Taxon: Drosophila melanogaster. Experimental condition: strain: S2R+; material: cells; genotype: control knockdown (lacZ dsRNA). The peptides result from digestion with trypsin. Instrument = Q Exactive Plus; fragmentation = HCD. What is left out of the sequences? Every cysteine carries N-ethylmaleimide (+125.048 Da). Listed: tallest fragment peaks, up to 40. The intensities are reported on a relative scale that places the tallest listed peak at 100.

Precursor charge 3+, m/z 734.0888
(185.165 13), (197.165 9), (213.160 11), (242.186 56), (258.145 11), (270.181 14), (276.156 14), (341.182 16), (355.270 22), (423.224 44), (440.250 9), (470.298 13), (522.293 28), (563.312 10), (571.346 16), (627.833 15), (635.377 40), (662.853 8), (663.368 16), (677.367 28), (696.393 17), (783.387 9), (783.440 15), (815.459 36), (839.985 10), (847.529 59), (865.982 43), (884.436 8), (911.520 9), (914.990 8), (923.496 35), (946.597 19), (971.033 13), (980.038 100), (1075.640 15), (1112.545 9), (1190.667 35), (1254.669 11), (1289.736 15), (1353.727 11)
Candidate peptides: {"LKIDTPDKVDEVIVLVFEK": "99%"}
Modifications: none
Mass error: +2.0 ppm
Intensity explained: 90%
Bond coverage: 14 of 18
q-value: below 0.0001
Protein: Eukaryotic translation initiation factor 4G1, isoform B (eIF4G1, A8DZ29)
Protein's organism: Drosophila melanogaster
Residues the ladder does not order: P6-K8, I13-V14, E18-K19
Assigned peaks:
276.156,y2
423.224,y3
522.293,y4
635.377,y5
847.529,y7
946.597,y8
1075.640,y9
1190.667,y10
1289.736,y11
815.459,y14++
865.982,y15++
923.496,y16++
980.038,y17++
696.393,y18+++
242.186,b2
355.270,b3
470.298,b4
571.346,b5
911.520,b8
563.312,b10++
1254.669,b11
627.833,b11++
1353.727,b12
677.367,b12++
839.985,b15++
258.145,y2-H2O
914.990,y16-NH3++
971.033,y17-H2O++
185.165,VI-CO internal
213.160,VI internal
341.182,PDK internal
440.250,PDKV internal